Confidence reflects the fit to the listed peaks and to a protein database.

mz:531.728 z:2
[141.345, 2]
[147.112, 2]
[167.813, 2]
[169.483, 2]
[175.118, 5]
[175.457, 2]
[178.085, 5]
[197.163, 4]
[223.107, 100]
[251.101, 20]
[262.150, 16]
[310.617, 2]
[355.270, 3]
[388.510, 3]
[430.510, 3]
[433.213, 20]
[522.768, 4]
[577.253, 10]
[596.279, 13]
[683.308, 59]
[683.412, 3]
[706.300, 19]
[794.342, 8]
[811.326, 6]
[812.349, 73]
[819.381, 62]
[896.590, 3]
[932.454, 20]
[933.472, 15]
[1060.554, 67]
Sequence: SYESYGNSR [confident]
Share of listed intensity explained: 57%
Bonds covered: 6 of 8
Peak assignments: y1 = 175.12, a2 = 223.11, b2 = 251.10, y2 = 262.15, y4 = 433.21, y5 = 596.28, y6 = 683.31, y7-H2O = 794.34, y7 = 812.35

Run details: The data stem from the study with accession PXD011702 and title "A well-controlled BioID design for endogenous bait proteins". Sample organism: Homo sapiens. The sample: strain: HCT116; material: cells; treatment: doxorubicin and biotin; dose: doxorubicin 1 µM; biotin 50 µM; time: 24 h; medium: McCoy's 5A with dialyzed FBS; extract: streptavidin enrichment of biotinylated proteins. Protease: trypsin. The spectra were recorded on Q Exactive. Fragments with a clear isotope pattern were recalculated as singly charged ions.